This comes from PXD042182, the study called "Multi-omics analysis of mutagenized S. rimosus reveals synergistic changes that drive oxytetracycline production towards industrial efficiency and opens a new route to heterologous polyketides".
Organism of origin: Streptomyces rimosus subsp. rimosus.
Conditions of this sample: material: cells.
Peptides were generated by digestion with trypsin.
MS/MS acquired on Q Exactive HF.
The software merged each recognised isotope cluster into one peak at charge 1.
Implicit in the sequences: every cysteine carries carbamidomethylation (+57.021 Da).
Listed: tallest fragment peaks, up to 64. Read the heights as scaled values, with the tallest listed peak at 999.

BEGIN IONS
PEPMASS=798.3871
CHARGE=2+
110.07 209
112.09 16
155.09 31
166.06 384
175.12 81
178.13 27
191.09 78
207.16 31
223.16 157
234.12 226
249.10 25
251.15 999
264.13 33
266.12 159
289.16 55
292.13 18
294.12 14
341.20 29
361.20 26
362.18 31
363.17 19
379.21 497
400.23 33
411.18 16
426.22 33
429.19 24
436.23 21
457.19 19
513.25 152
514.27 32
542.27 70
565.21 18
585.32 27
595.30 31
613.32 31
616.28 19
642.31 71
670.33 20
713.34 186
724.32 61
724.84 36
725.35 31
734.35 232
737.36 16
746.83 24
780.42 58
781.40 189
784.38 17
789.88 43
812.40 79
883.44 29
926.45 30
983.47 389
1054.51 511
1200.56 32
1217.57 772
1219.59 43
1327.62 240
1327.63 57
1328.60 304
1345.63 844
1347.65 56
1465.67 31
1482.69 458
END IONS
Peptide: IHQYAGNVAESHGGR
Confidence: almost certain, 99%
Modified residues: none; Chemical formula: C67H102N24O22; Theoretical neutral mass: 1594.7601 Da; Backbone bonds with an ion: 12 of 14; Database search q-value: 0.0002; Residues the ladder does not order: A9-E10
Marked peaks: imm(H) 110.07, imm(R-NH3) 112.09, y_1 175.12, a_2 223.16, b_2 251.15, internal QY-CO 264.13, internal HQ 266.12, y_3 289.16, internal QY 292.13, b_3-H2O 361.20, b_3-NH3 362.18, internal QYA 363.17, b_3 379.21, y_4 426.22, internal HQY 429.19, y_5 513.25, b_4 542.27, b_5-H2O 595.30, b_6 670.33, y_7 713.34, b_7 784.38, precursor-NH3²⁺ 789.88, y_8 812.40, b_8 883.44, y_9 926.45, y_10 983.47, y_11 1054.51, y_12 1217.57, y_13-H2O 1327.62, y_13-NH3 1328.60, y_13 1345.63, y_14-NH3 1465.67, y_14 1482.69